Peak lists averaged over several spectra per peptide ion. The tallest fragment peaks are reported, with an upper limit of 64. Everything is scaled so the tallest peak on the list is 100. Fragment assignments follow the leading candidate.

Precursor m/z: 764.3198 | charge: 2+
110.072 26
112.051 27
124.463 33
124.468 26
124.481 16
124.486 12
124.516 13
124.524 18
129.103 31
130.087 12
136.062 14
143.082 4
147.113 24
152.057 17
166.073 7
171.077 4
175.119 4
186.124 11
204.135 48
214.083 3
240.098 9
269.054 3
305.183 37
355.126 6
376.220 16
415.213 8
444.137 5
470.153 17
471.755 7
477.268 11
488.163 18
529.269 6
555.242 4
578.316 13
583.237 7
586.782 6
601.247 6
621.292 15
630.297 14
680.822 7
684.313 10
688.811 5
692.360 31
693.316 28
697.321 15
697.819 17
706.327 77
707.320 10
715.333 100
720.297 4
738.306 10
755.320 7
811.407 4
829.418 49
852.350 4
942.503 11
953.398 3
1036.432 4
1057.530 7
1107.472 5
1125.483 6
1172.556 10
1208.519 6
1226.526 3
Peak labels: [(147.113, "y1"), (204.135, "y2"), (305.183, "y3"), (376.220, "y4"), (477.268, "y5"), (578.316, "y6"), (692.360, "y7"), (829.418, "y8"), (415.213, "y8^2"), (942.503, "y9"), (471.755, "y9^2"), (1057.530, "y10"), (529.269, "y10^2"), (1172.556, "y11"), (586.782, "y11^2"), (630.297, "y12^2"), (680.822, "y13^2"), (269.054, "b2"), (129.103, "y1-H2O"), (130.087, "y1-NH3"), (186.124, "y2-H2O"), (811.407, "y8-H2O"), (621.292, "y12-H2O^2"), (171.077, "b2-H3PO4"), (488.163, "b5-H3PO4"), (601.247, "b6-H3PO4"), (738.306, "b7-H3PO4"), (852.350, "b8-H3PO4"), (953.398, "b9-H3PO4"), (1125.483, "b11-H3PO4"), (1226.526, "b12-H3PO4"), (715.333, "precursor-H3PO4^2"), (755.320, "precursor-H2O^2"), (110.072, "imm H")]
Ranking: {"S(ph)TSDDIHNTTATGK": "75%", "ST(ph)SDDIHNTTATGK": "20%"}
The site of the modification is ambiguous.

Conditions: The sample under study is from Escherichia coli. Ions fragmented via HCD.